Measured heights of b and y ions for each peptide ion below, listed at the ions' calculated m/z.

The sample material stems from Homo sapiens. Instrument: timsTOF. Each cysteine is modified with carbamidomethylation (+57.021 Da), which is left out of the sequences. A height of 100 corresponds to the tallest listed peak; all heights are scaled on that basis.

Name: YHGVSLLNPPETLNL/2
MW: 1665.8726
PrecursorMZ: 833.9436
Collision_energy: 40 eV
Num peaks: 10
301.130 77 b2
457.219 87 b4
544.251 38 b5
657.336 48 b6
686.372 45 y6
770.420 28 b7
783.425 100 y7
884.462 69 b8
897.468 16 y8
1078.568 20 b10

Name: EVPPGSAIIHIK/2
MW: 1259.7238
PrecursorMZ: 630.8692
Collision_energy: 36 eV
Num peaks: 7
397.256 79 y3
423.224 61 b4
694.461 73 y6
781.493 61 y7
838.515 85 y8
935.567 77 y9
1032.620 100 y10

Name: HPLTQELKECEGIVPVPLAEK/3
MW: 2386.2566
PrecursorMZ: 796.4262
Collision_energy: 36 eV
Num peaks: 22
235.119 25 b2
347.193 55 y3
348.203 30 b3
538.790 62 b9^2
557.329 31 y5
577.309 41 b5
618.806 60 b10^2
656.398 13 y6
683.327 37 b11^2
706.352 71 b6
711.838 45 b12^2
753.451 100 y7
768.380 28 b13^2
817.914 56 b14^2
819.436 24 b7
852.519 31 y8
915.975 18 b16^2
1022.624 35 y10
1076.573 21 b9
1077.080 20 y19^2
1125.606 28 y20^2
1151.667 55 y11

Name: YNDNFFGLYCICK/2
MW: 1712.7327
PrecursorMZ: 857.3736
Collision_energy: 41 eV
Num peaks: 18
278.114 45 b2
307.143 20 y2
393.140 67 b3
420.228 100 y3
507.183 46 b4
580.258 83 y4
654.252 89 b5
743.321 60 y5
801.320 12 b6
856.406 43 y6
858.342 6 b7
913.427 29 y7
971.426 15 b8
1060.495 66 y8
1207.564 51 y9
1321.607 39 y10
1436.634 17 y11
1550.677 6 y12

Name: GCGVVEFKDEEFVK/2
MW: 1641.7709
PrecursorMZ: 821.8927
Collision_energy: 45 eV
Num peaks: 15
275.081 96 b3
374.149 53 b4
393.250 53 y3
473.218 85 b5
522.292 9 y4
602.260 56 b6
651.335 64 y5
766.362 57 y6
877.424 60 b8
894.457 10 y7
1041.525 22 y8
1170.568 100 y9
1250.536 9 b11
1269.636 29 y10
1397.604 31 b12

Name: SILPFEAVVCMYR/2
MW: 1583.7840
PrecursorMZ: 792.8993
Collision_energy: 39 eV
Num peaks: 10
201.123 53 b2
338.182 54 y2
629.253 100 y4
687.371 66 b6
728.322 55 y5
827.390 49 y6
898.427 24 y7
1027.470 69 y8
1174.538 45 y9
1271.591 29 y10

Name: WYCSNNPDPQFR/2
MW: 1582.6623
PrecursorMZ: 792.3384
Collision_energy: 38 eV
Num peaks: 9
350.150 41 b2
547.299 100 y4
759.378 65 y6
825.298 58 b6
873.421 28 y7
1037.378 38 b8
1074.496 74 y9
1234.527 51 y10
1397.590 28 y11